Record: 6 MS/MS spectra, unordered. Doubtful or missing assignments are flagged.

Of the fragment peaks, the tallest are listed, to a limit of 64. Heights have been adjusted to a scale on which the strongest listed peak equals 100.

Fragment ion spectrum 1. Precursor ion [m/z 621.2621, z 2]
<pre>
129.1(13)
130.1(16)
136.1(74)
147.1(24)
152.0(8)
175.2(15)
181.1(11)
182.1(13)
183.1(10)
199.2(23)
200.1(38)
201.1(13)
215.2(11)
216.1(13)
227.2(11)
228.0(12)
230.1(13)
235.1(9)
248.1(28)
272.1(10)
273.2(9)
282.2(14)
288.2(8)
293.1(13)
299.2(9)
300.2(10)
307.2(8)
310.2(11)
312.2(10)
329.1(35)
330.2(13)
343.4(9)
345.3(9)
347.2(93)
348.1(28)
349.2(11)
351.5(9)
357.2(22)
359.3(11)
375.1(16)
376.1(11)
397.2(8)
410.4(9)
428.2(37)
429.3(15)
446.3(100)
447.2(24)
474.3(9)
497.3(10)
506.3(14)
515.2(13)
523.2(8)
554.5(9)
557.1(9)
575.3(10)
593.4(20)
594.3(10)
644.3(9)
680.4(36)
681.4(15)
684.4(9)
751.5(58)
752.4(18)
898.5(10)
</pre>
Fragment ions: y1 (175.2) | y3 (375.1) | y4 (446.3) | b2 (129.1) | b3 (200.1) | b5 (428.2) | y3-H2O (357.2) | y5-H3PO4 (515.2) | b3-H2O (182.1) | b10-H3PO4 (898.5) | y4 13C (447.2)
Candidate peptides: {"AGAIDNSS[Phospho]AEAR": "80%", "AGAIDNS[Phospho]SAEAR": "15%"}
The site of the modification is ambiguous.

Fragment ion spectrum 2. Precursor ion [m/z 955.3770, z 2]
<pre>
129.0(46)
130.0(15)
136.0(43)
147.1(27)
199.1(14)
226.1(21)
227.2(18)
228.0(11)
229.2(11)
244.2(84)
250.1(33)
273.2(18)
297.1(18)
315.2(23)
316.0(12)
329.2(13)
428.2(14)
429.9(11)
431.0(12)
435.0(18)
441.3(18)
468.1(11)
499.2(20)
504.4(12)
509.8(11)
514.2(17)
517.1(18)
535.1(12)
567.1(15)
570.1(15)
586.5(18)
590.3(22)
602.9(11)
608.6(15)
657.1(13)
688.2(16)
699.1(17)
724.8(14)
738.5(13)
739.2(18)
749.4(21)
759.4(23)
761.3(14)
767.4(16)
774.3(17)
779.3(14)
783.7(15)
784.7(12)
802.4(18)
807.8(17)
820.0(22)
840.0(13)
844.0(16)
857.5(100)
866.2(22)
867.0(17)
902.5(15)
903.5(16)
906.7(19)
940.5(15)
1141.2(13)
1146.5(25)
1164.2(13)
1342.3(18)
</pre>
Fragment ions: y1 (147.1) | y2 (244.2) | y7 (774.3) | y8 (902.5) | y10 (1146.5) | b3 (315.2) | y1-H2O (129.0) | y2-H2O (226.1) | y4-H2O (441.3) | b3-H2O (297.1) | b5-H3PO4 (499.2) | parent-H3PO4^2 (906.7)
Candidate peptides: {"KADS[Phospho]DS[Phospho]EDKGEESKPK": "90%"}
Elemental formula: C70H118N20O38P2
Precursor mass error: +0.2 ppm
Share of listed intensity explained: 26%
Bonds covered: 6 of 15
Residues the ladder does not order: K1-D3, S4-S6, E7-D8, G10-K14

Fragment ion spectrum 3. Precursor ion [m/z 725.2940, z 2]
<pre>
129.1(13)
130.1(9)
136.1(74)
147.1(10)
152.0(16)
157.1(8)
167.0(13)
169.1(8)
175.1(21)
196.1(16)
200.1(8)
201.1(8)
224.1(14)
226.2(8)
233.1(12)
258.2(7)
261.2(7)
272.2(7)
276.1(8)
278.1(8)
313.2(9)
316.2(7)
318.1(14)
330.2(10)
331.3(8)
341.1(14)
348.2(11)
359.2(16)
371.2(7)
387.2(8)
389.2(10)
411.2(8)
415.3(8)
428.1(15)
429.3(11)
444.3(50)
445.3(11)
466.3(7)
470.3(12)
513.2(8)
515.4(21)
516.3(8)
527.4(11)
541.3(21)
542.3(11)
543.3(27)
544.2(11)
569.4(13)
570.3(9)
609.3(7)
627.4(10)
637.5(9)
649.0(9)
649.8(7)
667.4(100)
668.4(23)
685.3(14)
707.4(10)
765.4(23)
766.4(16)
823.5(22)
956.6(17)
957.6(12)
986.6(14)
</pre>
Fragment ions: y1 (175.1) | y2 (276.1) | y4 (444.3) | y7 (765.4) | b6 (685.3) | y1-H2O (157.1) | y2-H2O (258.2) | y5-H3PO4 (513.2) | y7-H3PO4 (667.4) | y9-H3PO4 (823.5) | y10-H3PO4 (986.6) | b3-H2O (348.2) | imm Y (136.1) | y4 13C (445.3)
Candidate peptides: {"TS[Phospho]PYGVPGS[Phospho]PATR": "80%", "T[Phospho]SPYGVPGS[Phospho]PATR": "15%"}
The site of the modification is ambiguous.

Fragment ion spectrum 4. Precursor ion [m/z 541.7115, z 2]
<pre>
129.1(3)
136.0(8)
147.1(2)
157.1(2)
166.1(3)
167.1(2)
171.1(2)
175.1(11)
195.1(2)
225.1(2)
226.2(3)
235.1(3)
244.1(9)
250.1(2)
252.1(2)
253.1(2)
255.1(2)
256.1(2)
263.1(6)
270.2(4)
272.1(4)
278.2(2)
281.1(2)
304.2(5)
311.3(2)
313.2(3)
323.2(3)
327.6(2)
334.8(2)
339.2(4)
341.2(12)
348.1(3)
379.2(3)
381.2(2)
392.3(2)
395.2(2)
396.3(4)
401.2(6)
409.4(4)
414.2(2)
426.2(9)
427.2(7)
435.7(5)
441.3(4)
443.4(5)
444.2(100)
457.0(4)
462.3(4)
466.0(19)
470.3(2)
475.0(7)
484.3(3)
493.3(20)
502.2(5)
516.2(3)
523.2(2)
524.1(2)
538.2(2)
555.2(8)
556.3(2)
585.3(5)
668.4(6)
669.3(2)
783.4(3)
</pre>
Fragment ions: y1 (175.1) | y2 (272.1) | b4 (426.2) | y3-H3PO4 (341.2) | y4-H3PO4 (444.2) | y7-H3PO4 (783.4) | b3-H2O (311.3) | b5-NH3 (523.2)
Candidate peptides: {"AEQPNCS[Phospho]PR selected as M+1": "99%"}
Elemental formula: C39H65N14O18PS
Share of listed intensity explained: 39%
Bonds covered: 3 of 8
Residues the ladder does not order: A1-P4, N5-S7

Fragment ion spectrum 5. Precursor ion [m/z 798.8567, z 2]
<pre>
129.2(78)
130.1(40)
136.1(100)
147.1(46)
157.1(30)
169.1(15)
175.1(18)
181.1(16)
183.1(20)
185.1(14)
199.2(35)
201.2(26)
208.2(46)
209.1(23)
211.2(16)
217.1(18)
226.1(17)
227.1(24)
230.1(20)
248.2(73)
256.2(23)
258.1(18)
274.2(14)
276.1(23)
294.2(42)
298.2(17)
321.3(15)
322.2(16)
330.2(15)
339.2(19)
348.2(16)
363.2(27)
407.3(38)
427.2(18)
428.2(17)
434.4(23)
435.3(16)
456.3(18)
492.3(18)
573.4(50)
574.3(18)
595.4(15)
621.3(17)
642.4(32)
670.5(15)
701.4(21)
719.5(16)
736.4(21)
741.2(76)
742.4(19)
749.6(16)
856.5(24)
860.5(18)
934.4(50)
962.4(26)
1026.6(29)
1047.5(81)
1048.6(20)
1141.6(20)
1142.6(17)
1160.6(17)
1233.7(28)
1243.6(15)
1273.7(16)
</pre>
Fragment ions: y1 (147.1) | y2 (248.2) | y3 (363.2) | y4 (492.3) | y5 (621.3) | y6 (736.4) | y9^2 (573.4) | b2 (226.1) | b3 (339.2) | y1-H2O (129.2) | y2-H2O (230.1) | y8-H3PO4 (934.4) | y9-H3PO4 (1047.5) | y10-H3PO4 (1160.6) | y11-H3PO4 (1273.7) | b2-H2O (208.2) | b3-H2O (321.3) | b3-NH3 (322.2) | b4-H2O (434.4) | y9-H3PO4 13C (1048.6)
Candidate peptides: {"QPLLLS[Phospho]EDEEDTK": "99%"}
Elemental formula: C64H106N15O30P
Precursor mass error: +1.3 ppm
Share of listed intensity explained: 38%
Bonds covered: 9 of 12
Residues the ladder does not order: Q1-P2, L5-E7

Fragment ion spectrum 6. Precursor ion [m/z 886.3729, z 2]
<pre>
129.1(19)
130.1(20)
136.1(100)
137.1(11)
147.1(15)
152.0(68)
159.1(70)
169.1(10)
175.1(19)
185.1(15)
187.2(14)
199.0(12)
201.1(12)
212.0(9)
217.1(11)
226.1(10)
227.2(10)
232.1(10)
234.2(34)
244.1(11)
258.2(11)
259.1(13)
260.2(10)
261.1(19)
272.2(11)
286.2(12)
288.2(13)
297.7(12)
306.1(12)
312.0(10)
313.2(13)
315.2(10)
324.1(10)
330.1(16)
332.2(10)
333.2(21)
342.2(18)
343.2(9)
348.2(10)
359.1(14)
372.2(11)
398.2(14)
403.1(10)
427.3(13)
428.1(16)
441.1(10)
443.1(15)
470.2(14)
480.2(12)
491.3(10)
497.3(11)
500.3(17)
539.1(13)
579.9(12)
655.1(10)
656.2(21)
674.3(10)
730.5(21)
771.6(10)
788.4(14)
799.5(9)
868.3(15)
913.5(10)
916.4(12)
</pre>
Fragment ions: none made
Candidate peptides: no reliable match

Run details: The sample was obtained from Mus musculus. Mass spectrometer used: Orbitrap Fusion Lumos. Fragments were measured at unit resolution, so match them within 0.5 m/z.